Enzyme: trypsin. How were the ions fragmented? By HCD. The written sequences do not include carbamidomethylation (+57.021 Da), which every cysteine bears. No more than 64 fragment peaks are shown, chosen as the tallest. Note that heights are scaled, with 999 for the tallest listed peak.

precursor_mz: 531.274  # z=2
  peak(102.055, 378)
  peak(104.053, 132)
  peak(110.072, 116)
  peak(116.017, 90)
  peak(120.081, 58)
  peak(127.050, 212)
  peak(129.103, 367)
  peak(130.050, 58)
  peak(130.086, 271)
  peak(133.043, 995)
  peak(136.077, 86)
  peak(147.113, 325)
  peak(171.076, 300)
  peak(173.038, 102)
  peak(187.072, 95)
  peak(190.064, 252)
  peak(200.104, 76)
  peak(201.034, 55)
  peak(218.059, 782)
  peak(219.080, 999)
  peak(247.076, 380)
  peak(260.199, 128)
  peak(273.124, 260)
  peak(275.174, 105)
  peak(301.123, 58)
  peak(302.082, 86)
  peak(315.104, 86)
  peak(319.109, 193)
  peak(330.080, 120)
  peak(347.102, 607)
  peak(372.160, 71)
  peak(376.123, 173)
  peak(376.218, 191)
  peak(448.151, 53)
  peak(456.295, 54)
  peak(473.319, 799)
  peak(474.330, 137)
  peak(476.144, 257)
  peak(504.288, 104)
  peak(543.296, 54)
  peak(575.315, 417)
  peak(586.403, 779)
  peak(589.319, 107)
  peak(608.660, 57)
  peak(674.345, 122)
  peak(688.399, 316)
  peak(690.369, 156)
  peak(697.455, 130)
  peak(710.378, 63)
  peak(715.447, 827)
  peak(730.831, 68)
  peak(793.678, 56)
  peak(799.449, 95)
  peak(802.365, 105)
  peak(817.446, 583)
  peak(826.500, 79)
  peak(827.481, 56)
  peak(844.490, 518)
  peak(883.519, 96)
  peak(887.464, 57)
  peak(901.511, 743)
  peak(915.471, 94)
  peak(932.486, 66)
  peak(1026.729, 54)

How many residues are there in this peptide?
Length: 9 residues.

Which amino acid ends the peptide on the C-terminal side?
Lysine, K.

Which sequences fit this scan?
CGEELGRLK (99%)

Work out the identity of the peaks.
102.055  E immonium
129.103  y1-H2O
130.086  y1-NH3
133.043  a1
147.113  y1
187.072  GE internal
190.064  a2
218.059  b2
260.199  y2
319.109  a3
347.102  b3
448.151  a4
456.295  y4-NH3
473.319  y4
476.144  b4
586.403  y5
715.447  y6
844.490  y7
901.511  y8

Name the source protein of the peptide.
26S proteasome non-ATPase regulatory subunit 8 (PSMD8, P48556), residues 112 to 120.

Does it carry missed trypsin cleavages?
The number of missed sites is 1: after R7.

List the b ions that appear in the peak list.
b2, b3 and b4.

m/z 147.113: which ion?
The peak at m/z 147.113 belongs to y1, i.e. the last residue (K), charge 1+.